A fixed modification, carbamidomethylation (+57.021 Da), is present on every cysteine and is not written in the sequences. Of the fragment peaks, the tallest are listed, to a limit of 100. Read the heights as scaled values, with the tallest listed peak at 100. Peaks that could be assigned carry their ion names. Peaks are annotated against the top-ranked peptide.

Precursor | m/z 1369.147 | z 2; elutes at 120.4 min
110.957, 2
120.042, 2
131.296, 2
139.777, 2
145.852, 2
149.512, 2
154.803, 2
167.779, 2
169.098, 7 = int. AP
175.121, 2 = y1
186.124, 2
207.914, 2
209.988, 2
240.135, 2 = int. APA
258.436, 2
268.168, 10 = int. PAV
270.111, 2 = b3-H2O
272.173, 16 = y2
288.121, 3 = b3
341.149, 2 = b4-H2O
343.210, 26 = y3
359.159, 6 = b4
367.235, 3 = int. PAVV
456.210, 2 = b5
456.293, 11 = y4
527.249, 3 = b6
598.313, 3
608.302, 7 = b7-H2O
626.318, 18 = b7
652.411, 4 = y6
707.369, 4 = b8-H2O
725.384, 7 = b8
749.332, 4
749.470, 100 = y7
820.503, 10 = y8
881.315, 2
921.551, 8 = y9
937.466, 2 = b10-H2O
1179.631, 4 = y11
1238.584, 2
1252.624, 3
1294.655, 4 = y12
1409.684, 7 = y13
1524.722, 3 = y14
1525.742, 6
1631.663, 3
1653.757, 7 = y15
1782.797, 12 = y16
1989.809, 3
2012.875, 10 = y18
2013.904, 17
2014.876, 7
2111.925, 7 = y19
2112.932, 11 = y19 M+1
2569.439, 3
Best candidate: GTEAPAVVTEEEDDDEETAPPVIAPR
Estimated confidence: 99%
Close rivals: none close
Chemical formula: C115H181N29O48; Theoretical neutral mass: 2736.2614 Da; Matched intensity: 81%; Cleavages seen: 20 of 25; Taxon: Homo sapiens

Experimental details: Derived from Homo sapiens. Experimental condition: strain: HMEC; material: cell line. The peptides come from proteins digested with trypsin. Fragmentation technique: HCD.